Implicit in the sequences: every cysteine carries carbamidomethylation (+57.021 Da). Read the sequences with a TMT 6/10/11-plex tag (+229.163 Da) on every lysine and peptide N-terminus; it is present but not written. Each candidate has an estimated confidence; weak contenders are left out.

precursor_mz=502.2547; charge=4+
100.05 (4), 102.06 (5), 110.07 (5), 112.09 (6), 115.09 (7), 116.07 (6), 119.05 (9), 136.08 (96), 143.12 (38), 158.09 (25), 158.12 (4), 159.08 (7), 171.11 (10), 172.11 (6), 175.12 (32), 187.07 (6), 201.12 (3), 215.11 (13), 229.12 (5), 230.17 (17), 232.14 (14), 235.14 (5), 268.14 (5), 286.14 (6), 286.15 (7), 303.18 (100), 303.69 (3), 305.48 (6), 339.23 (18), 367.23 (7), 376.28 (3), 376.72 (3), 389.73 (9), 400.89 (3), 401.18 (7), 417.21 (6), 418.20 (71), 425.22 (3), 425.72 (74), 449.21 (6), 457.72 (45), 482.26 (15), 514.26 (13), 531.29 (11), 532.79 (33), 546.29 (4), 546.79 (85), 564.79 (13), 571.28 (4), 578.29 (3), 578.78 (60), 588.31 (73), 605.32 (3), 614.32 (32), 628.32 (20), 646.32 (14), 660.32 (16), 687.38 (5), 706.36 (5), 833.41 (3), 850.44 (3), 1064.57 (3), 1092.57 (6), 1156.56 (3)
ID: HM(ox)REDLEYVGLDAGR
Probability: 99%
Also possible: none
Mods: oxidation on M2; Precursor mass error: +0.3 ppm; Backbone bonds with an ion: 11 of 14; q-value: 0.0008; Observed mass: 2004.990 Da; Order not fixed by the main ion series: R3-D5, L6-E7
Fragment matches: immonium E at 102.06, immonium H at 110.07, immonium R-17 at 112.09, immonium Y at 136.08, int. GL-28 at 143.12, y1-17 at 158.09, int. DA-28 at 159.08, int. GL at 171.11, y1 at 175.12, int. DA at 187.07, int. DL-28 at 201.12, y2-17 at 215.11, int. DL at 229.12, cleaved tag at 230.17, y2 at 232.14, y3-17 at 286.15, y3 at 303.18, b5^3+ at 305.48, a1 at 339.23, b1 at 367.23, y4-17 at 401.18, y8-17^2+ at 417.21, y4 at 418.20, y8^2+ at 425.72, b5-17^2+ at 449.21, b5^2+ at 457.72, b2 at 514.26, y5 at 531.29, y10^2+ at 546.79, y6-17 at 571.28, b7^2+ at 578.78, y6 at 588.31, b8^2+ at 660.32, y7 at 687.38, y8-17 at 833.41, y8 at 850.44, y10 at 1092.57, b7 at 1156.56

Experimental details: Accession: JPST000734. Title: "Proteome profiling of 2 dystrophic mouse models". The biological material was derived from Mus musculus. The sample: strain: C57BL/6 background; material: tibialis anterior muscle; health: mixed: healthy and Duchenne muscular dystrophy models; time: 16 weeks of age; multiplexed genotypes: wild type, mdx, mdx52 (3 mice each); fraction: IEF fraction 64. Protein digestion was performed with trypsin. Acquisition details: instrument Q Exactive, fragmentation HCD.